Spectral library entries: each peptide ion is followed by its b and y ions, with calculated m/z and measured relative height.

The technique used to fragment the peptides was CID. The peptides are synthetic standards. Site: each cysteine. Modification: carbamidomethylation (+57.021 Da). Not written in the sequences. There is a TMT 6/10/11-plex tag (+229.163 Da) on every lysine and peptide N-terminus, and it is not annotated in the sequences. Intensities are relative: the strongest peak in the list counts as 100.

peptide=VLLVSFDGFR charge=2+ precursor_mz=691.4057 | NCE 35
329.239, 21 [b1]
379.209, 97 [y3]
414.206, 2 [y7++]
442.323, 20 [b2]
494.236, 2 [y4]
527.290, 2 [y9++]
555.407, 28 [b3]
641.304, 4 [y5]
654.475, 27 [b4]
728.336, 14 [y6]
741.507, 11 [b5]
827.405, 17 [y7]
888.576, 2 [b6]
940.489, 16 [y8]
1003.603, 100 [b7]
1053.573, 35 [y9]
1060.624, 8 [b8]
1207.692, 3 [b9]

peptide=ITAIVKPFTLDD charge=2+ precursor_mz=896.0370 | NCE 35
343.254, 7 [b1]
444.302, 7 [b2]
515.339, 14 [b3]
542.878, 21 [b6++]
628.423, 17 [b4]
664.939, 11 [b8++]
707.325, 14 [y6]
715.463, 14 [b9++]
727.492, 14 [b5]
772.005, 11 [b10++]
829.518, 100 [b11++]
1064.583, 13 [y7]
1084.749, 23 [b6]
1163.651, 14 [y8]
1276.735, 7 [y9]
1347.772, 5 [y10]
1448.820, 10 [y11]

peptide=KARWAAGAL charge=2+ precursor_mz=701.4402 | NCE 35
331.198, 1 [y4]
408.230, 10 [y8++]
500.826, 9 [b4++]
536.345, 19 [b5++]
571.864, 29 [b6++]
587.428, 17 [b1]
588.314, 10 [y6]
600.374, 52 [b7++]
635.893, 100 [b8++]
658.465, 6 [b2]
744.415, 6 [y7]
814.566, 8 [b3]
815.452, 21 [y8]
1071.683, 1 [b5]
1142.720, 2 [b6]
1199.741, 1 [b7]

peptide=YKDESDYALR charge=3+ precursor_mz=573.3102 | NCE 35
175.119, 6 [y1]
359.240, 1 [y3]
375.749, 5 [b2++]
393.234, 3 [b1]
433.263, 76 [b3++]
484.720, 3 [y8++]
497.784, 14 [b4++]
522.303, 68 [y4]
541.300, 5 [b5++]
598.814, 100 [b6++]
637.330, 2 [y5]
663.349, 9 [y9++]
680.345, 21 [b7++]
715.864, 47 [b8++]
724.362, 9 [y6]
772.406, 24 [b9++]
853.405, 25 [y7]
968.432, 3 [y8]

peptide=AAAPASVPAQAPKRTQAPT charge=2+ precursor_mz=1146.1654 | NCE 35
372.244, 14 [b2]
443.282, 35 [b3]
540.334, 5 [b4]
611.371, 12 [b5]
673.363, 6 [y6]
698.403, 29 [b6]
699.407, 9 [y11++]
747.933, 16 [y12++]
797.472, 36 [b7]
840.983, 4 [y14++]
888.038, 7 [b14++]
894.525, 2 [b8]
925.028, 42 [y16++]
938.562, 7 [b15++]
960.547, 7 [y17++]
965.562, 5 [b9]
996.065, 15 [y18++]
1002.591, 47 [b16++]
1030.621, 6 [y7]
1038.110, 61 [b17++]
1086.636, 4 [b18++]
1093.620, 9 [b10]
1127.673, 31 [y8]
1164.657, 8 [b11]
1198.711, 13 [y9]
1261.710, 3 [b12]
1326.769, 2 [y10]
1397.806, 3 [y11]
1494.859, 100 [y12]
1593.927, 7 [y13]
1618.968, 3 [b13]
1680.959, 7 [y14]
1751.997, 3 [y15]
1849.049, 38 [y16]
1920.086, 8 [y17]
1991.124, 4 [y18]